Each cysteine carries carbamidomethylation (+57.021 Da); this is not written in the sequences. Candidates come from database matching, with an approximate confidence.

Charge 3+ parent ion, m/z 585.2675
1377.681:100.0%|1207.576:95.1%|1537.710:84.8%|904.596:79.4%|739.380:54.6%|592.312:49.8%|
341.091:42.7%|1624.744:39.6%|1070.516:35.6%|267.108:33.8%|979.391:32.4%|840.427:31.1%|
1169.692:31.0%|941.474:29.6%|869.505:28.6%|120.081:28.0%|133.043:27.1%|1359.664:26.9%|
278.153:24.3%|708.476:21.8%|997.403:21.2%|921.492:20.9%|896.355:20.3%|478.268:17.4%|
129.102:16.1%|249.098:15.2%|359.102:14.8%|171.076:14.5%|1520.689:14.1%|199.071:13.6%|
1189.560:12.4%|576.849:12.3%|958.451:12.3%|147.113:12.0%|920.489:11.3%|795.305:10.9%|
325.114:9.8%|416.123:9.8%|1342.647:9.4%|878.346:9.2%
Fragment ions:
147.113	y1 +K
278.153	y2 +M
478.268	y4 +SI
592.312	y5 +N
739.380	y6 +F
840.427	y7 +T
941.474	y8 +T
1070.516	y9 +E
1207.576	y10 +H
1377.681	y12 +GI
1537.710	y13 +C
1624.744	y14 +S
129.102	y1-H2O
1189.560	y10-H2O
1359.664	y12-H2O
1520.689	y13-NH3
199.071	b2-H2O
359.102	b3-H2O
416.123	b4-H2O
795.305	b7-H2O
896.355	b8-H2O
997.403	b9-H2O
249.098	internal-HE-H2O
267.108	internal-HE
120.081	immonium F
133.043	immonium C(cam)
Possible sequences:
* ESCGIHETTFNSIMK [99%]
Modifications: only the fixed ones; Chemical formula: C73H116N20O26S2; Theoretical neutral mass: 1752.7811 Da; Share of listed intensity explained: 71%; Backbone bonds with an ion: 12 of 14; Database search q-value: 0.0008; Specificity: one end was not made by the enzyme; Residues the ladder does not order: G4-I5, S12-I13

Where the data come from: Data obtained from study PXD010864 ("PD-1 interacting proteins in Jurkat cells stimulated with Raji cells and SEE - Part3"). Biological source: Homo sapiens. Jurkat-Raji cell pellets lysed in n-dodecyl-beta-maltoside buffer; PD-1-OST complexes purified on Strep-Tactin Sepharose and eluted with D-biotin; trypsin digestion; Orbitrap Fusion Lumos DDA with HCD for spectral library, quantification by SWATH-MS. Sample conditions: strain: Jurkat T cells with Raji B cells; material: cell lysate; extract: Strep-Tactin affinity purification of PD-1 complexes. Proteins were cut into peptides with trypsin. Mass spectrometer used: Orbitrap Fusion Lumos. Fragment m/z values are singly charged equivalents where a charge could be assigned, and as recorded otherwise.